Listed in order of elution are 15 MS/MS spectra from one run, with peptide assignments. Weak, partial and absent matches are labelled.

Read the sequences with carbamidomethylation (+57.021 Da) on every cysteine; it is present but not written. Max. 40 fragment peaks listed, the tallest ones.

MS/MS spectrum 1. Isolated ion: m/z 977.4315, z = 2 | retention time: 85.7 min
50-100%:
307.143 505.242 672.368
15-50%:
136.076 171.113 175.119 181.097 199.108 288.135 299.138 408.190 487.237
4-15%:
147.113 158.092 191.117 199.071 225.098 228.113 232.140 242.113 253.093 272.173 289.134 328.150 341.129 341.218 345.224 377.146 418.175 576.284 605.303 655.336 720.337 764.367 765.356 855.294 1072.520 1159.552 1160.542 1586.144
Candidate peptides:
#1 YYDTDHSGDLDPTELGR (90%)
Molecular formula: C83H120N22O33
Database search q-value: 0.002
Organism: Chlamydomonas reinhardtii
Measured neutral mass: 1952.848 Da
Matched peaks:
- 672.368: y6
- 136.076: imm. Y
- 299.138: a2
- 175.119: y1
- 1159.552: y11
- 232.140: y2
- 345.224: y3
- 1072.520: y10
- 158.092: y1-NH3
- 655.336: y6-NH3
- 328.150: PTE internal

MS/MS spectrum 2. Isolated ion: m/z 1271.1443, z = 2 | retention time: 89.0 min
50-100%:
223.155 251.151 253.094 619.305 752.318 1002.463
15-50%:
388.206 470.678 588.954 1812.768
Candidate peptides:
#1 LHHDLEEQIHTNTQLLAENSAK (60%)
#2 something else (40%)
Measured neutral mass: 2540.274 Da
Matched peaks:
- 251.151: b2
- 619.305: y6
- 1002.463: b8
- 253.094: HD internal
- 223.155: a2
- 388.206: b3

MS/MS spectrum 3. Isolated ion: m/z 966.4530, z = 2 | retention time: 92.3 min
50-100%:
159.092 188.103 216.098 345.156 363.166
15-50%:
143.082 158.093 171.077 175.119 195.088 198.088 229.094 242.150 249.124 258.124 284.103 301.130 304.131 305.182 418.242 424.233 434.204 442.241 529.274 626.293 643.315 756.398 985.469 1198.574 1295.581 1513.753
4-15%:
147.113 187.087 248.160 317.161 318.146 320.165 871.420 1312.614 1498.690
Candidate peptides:
#1 NTFAWNNVNDINSHGTK (99%)
Molecular formula: C83H122N26O28
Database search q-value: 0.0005
Organism: Chlamydomonas reinhardtii
Measured neutral mass: 1930.891 Da
Matched peaks:
- 216.098: b2
- 159.092: imm. W
- 363.166: b3
- 188.103: a2
- 345.156: b3-H2O
- 198.088: b2-H2O
- 643.315: y6
- 442.241: y4
- 305.182: y3
- 756.398: y7
- 195.088: HG internal
- 985.469: y9
- 301.130: WN internal
- 434.204: b4
- 258.124: AW internal
- 229.094: NN internal
- 424.233: y4-H2O
- 529.274: y5
- 249.124: TF internal
- 1295.581: y12-NH3
- 626.293: y6-NH3
- 1198.574: y11
- 248.160: y2
- 1312.614: y12
- 147.113: y1
- 1498.690: y13
- 871.420: y8

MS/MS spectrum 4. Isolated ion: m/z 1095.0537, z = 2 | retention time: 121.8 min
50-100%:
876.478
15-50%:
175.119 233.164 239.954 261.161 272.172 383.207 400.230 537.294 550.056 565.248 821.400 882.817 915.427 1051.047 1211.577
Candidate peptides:
#1 FLITSTSEVYGDPLEHPQR (90%)
Molecular formula: C98H149N25O32
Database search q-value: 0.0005
Organism: Chlamydomonas reinhardtii
Measured neutral mass: 2188.093 Da
Matched peaks:
- 876.478: y7
- 175.119: y1
- 233.164: a2
- 400.230: y3
- 1211.577: y10
- 261.161: b2
- 383.207: y3-NH3
- 537.294: y4

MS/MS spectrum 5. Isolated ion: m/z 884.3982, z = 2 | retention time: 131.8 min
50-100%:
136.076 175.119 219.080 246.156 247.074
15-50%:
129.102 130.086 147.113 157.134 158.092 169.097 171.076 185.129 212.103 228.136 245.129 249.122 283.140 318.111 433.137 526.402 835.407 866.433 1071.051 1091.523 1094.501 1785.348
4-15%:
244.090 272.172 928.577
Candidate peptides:
#1 DMADMIQQANGAFEAR (90%)
Molecular formula: C72H114N22O26S2
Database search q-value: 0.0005
Organism: Chlamydomonas reinhardtii
Measured neutral mass: 1766.782 Da
Matched peaks:
- 175.119: y1
- 247.074: b2
- 219.080: a2
- 246.156: y2
- 1091.523: y10
- 318.111: b3
- 433.137: b4
- 835.407: y8
- 158.092: y1-NH3

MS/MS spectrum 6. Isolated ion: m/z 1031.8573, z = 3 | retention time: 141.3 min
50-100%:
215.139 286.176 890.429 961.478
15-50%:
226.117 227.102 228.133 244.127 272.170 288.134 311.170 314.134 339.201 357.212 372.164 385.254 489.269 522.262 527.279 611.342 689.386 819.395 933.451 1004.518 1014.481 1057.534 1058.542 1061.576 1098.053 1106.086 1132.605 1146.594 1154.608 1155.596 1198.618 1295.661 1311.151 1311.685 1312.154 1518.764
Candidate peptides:
#1 GQWTPESPPPLTSTYTIFHGERPELPR (90%)
Molecular formula: C141H209N37O42
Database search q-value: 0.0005
Organism: Chlamydomonas reinhardtii
Measured neutral mass: 3092.550 Da
Matched peaks:
- 1106.086: y19^2+
- 385.254: y3
- 314.134: PES internal
- 1154.608: y20^2+
- 272.170: y2
- 1518.764: y26^2+
- 1311.151: y23^2+
- 611.342: y5
- 372.164: b3
- 1057.534: y18^2+

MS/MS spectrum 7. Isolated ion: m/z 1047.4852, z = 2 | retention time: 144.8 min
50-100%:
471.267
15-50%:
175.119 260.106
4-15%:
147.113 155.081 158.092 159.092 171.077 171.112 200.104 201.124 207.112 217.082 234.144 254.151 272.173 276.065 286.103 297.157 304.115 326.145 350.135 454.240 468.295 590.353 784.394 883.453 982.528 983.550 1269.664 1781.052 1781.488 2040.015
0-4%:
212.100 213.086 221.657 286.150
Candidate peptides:
#1 TDSFDCVWTVVTPDPAQR (90%)
Molecular formula: C91H136N24O31S
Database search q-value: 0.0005
Organism: Chlamydomonas reinhardtii
Measured neutral mass: 2092.956 Da
Matched peaks:
- 471.267: y4
- 175.119: y1
- 260.106: CV internal
- 1269.664: y11
- 784.394: y7
- 217.082: b2
- 304.115: b3
- 297.157: PAQ internal
- 454.240: y4-NH3
- 201.124: TV internal
- 200.104: AQ internal
- 982.528: y9
- 350.135: DSF internal
- 883.453: y8
- 159.092: imm. W
- 158.092: y1-NH3
- 286.103: b3-H2O
- 276.065: DC internal
- 213.086: PD internal
- 286.150: y2-NH3

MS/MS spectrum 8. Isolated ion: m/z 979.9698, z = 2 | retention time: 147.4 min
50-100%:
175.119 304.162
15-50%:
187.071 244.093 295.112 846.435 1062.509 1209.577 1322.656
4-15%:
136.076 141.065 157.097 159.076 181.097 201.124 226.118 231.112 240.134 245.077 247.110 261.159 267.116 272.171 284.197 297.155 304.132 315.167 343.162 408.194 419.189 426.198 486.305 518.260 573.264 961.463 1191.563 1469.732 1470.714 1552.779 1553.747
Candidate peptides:
#1 GEGVM[Oxidation]FLFTDSQIVDER (99%)
Molecular formula: C85H131N21O30S
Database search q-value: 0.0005
Measured neutral mass: 1957.925 Da
Matched peaks:
- 304.162: y2
- 175.119: y1
- 846.435: y7
- 1209.577: y10
- 244.093: b3
- 187.071: b2
- 1322.656: y11
- 1062.509: y9
- 295.112: M[Oxidation]F internal
- 315.167: a4
- 408.194: M[Oxidation]FL internal
- 267.116: M[Oxidation]F-CO internal
- 1469.732: y12
- 426.198: b5-CH4SO
- 304.132: GVM[Oxidation] internal
- 961.463: y8
- 518.260: y4
- 245.077: DE internal
- 159.076: a2
- 419.189: y3
- 261.159: FL internal
- 1191.563: y10-H2O
- 573.264: b6-CH4SO
- 157.097: GV internal
- 247.110: VM[Oxidation] internal
- 343.162: b4

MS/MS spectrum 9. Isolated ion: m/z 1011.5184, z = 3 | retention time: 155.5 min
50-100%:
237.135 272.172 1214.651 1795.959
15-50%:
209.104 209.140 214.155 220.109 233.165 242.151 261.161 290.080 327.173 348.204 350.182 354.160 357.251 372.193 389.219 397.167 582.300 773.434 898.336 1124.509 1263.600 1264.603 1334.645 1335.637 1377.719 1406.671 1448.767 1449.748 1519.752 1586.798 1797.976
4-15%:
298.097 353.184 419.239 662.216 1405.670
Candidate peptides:
#1 VHCEEENLLIPLHAYPVANEALFPTR (90%)
Molecular formula: C137H210N36O40S
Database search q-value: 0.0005
Measured neutral mass: 3031.533 Da
Matched peaks:
- 1214.651: y11
- 237.135: b2
- 1795.959: y16
- 1448.767: y13
- 1377.719: y12
- 898.336: b7
- 397.167: b3
- 209.140: a2
- 1124.509: b9
- 1334.645: b11
- 348.204: PLH internal
- 419.239: PLHA internal

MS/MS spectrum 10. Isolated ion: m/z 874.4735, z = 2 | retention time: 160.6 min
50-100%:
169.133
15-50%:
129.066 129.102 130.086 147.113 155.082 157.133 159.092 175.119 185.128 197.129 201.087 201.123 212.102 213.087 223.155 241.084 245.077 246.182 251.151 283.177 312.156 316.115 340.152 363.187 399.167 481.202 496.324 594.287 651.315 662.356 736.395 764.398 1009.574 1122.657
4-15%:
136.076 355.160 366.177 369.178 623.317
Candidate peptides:
#1 GGPVDEALGLLDDHIVK (90%)
Molecular formula: C77H126N20O26
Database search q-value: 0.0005
Measured neutral mass: 1746.932 Da
Matched peaks:
- 129.102: y1-H2O
- 212.102: b3
- 147.113: y1
- 496.324: y4
- 1009.574: y9
- 130.086: y1-NH3
- 246.182: y2
- 1122.657: y10

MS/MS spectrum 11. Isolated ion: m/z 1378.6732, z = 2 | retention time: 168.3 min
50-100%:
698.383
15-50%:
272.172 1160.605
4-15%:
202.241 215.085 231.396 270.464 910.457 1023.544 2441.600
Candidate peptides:
#1 MTVVEGWFAGQQFDHLPDPSELPR (60%)
#2 something else (40%)
Measured neutral mass: 2755.332 Da
Matched peaks:
- 698.383: y6
- 272.172: y2
- 1160.605: y10
- 215.085: b2-H2O
- 910.457: y8
- 1023.544: y9

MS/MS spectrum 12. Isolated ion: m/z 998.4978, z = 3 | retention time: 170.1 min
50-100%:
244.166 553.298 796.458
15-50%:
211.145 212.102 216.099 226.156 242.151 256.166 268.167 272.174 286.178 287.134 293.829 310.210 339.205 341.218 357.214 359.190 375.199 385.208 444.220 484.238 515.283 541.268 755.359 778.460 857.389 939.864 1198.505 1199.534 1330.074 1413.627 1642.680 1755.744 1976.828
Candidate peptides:
#1 TALALGIAAVASQALGGDGASPEDVHMDAER (90%)
Molecular formula: C125H205N37O46S
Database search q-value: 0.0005
Organism: Chlamydomonas reinhardtii
Measured neutral mass: 2992.472 Da
Matched peaks:
- 1642.680: y16
- 286.178: b3
- 857.389: y7
- 1198.505: y10
- 375.199: y3
- 268.167: b3-H2O
- 357.214: b4
- 1755.744: y17
- 242.151: ALG internal
- 339.205: b4-H2O
- 1413.627: y13
- 256.166: ALA internal
- 287.134: y2-NH3
- 216.099: GAS internal

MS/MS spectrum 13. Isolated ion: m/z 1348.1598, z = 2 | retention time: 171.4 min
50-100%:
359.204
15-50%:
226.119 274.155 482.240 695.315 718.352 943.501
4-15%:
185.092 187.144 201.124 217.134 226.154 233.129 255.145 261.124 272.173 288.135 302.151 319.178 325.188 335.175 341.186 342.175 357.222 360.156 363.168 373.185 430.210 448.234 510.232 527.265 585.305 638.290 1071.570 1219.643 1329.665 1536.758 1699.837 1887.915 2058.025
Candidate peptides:
#1 [Gln->pyro-Glu]-QPGPFQGISTYTTDYIPKPFDPSR (90%)
Molecular formula: C125H179N29O38
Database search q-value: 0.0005
Organism: Chlamydomonas reinhardtii
Measured neutral mass: 2694.305 Da
Matched peaks:
- 359.204: y3
- 943.501: y8
- 695.315: b7
- 482.240: a5
- 718.352: y6
- 430.210: GPFQ internal
- 510.232: b5
- 1219.643: y10
- 1887.915: y16
- 342.175: y3-NH3
- 2058.025: y18
- 302.151: GPF internal
- 638.290: b6
- 226.154: PK internal
- 201.124: IS internal
- 1536.758: y13
- 527.265: PGPFQ internal
- 1699.837: y14
- 585.305: PKPFD internal
- 360.156: PFD internal
- 185.092: PS internal
- 363.168: b4
- 373.185: PFQ internal

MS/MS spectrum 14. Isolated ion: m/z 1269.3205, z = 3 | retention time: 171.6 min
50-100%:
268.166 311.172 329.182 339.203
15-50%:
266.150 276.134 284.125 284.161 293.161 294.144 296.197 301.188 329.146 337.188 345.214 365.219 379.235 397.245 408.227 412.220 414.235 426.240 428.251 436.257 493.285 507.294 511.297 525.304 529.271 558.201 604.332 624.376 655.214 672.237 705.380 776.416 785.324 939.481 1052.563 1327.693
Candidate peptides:
#1 SLQVTLPVAASVPSSGLSPADCNNIFQLYATGTTTPK (90%)
Molecular formula: C167H269N43O56S
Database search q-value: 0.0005
Measured neutral mass: 3804.940 Da
Matched peaks:
- 329.182: b3
- 311.172: b3-H2O
- 268.166: PVA internal
- 339.203: PVAA internal
- 939.481: y9
- 776.416: y8
- 1327.693: y12
- 604.332: y6
- 284.161: SVP internal
- 525.304: PVAASV internal
- 624.376: b6-H2O
- 705.380: y7
- 345.214: y3
- 284.125: PAD internal
- 1052.563: y10
- 672.237: PADCNN internal
- 428.251: b4
- 266.150: SVP-H2O internal
- 276.134: FQ internal
- 301.188: a3
- 329.146: PSSG internal
- 558.201: PADCN internal

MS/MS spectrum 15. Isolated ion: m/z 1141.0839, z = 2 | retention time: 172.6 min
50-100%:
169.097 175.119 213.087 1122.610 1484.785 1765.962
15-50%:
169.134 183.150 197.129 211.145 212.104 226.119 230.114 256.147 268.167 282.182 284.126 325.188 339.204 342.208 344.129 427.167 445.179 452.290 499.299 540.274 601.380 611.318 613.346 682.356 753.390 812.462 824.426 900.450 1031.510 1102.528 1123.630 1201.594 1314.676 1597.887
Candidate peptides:
#1 APDMTPALGILVAMTGENPVQR (99%)
Molecular formula: C98H165N27O31S2
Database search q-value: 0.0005
Organism: Chlamydomonas reinhardtii
Measured neutral mass: 2280.153 Da
Matched peaks:
- 1765.962: y17
- 213.087: PD internal
- 1484.785: y14
- 175.119: y1
- 169.097: b2
- 284.126: b3
- 1314.676: y12
- 339.204: PALG internal
- 1102.528: y10
- 1201.594: y11
- 613.346: y5
- 197.129: PV internal
- 169.134: PV-CO internal
- 344.129: PDM internal
- 499.299: y4
- 325.188: PVQ internal
- 1597.887: y15
- 452.290: PALGI internal
- 282.182: PAL internal
- 1031.510: y9
- 900.450: y8
- 212.104: NP internal

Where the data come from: Species: Chlamydomonas reinhardtii. Isolated cilia lysed in Tris/SDS buffer with sonication, 60 µg protein digested with trypsin and desalted; nano-LC on a 50 cm C18 column, Q Exactive HF, in-source collision-induced dissociation MS/MS for N-glycopeptide identification. Recorded for this sample: strain: M32; genotype: wild type; material: isolated cilia. The peptides come from proteins digested with trypsin. Acquisition details: instrument Q Exactive HF, fragmentation HCD.